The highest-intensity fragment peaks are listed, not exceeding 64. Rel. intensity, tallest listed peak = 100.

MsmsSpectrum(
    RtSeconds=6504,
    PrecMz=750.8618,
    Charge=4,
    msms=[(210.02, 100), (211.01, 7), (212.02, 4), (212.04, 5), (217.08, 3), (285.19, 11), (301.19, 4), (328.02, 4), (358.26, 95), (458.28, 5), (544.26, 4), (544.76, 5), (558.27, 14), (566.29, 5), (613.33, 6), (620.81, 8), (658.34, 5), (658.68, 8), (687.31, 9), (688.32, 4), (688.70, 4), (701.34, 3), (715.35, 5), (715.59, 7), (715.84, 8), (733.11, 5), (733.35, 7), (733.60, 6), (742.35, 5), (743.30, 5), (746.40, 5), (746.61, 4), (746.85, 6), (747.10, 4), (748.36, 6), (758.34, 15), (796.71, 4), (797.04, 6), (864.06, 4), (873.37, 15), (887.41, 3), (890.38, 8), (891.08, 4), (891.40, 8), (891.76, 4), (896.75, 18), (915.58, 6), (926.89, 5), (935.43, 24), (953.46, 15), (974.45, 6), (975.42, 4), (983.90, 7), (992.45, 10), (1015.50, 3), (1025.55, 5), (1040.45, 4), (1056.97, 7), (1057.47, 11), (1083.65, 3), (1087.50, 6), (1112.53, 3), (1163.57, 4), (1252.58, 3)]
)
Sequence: AAGIGKDFKENPNLRDNWTDAEGYYR
Reliability: good, 90%
PTMs: none; Chemical formula: C132H194N38O43; Monoisotopic mass: 2999.4162 Da; Intensity explained: 27%; Cleavages seen: 10 of 25; Measured neutral mass: 2999.418 Da
Annotated peaks: y4+ 558.27 | b11++ 566.29 | b7+ 613.33 | y5+ 687.31 | parent-NH3++++ 746.61 | b20+++ 748.36 | y6+ 758.34 | y19+++ 796.71 | y7+ 873.37 | y22+++ 896.75 | y15++ 935.43 | y24+++ 953.46 | y16++ 992.45 | y17++ 1056.97 | y17++ M+1 1057.47

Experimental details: The study's record names Homo sapiens and Mus musculus. The proteins had been digested by trypsin. Instrument of acquisition: Q Exactive.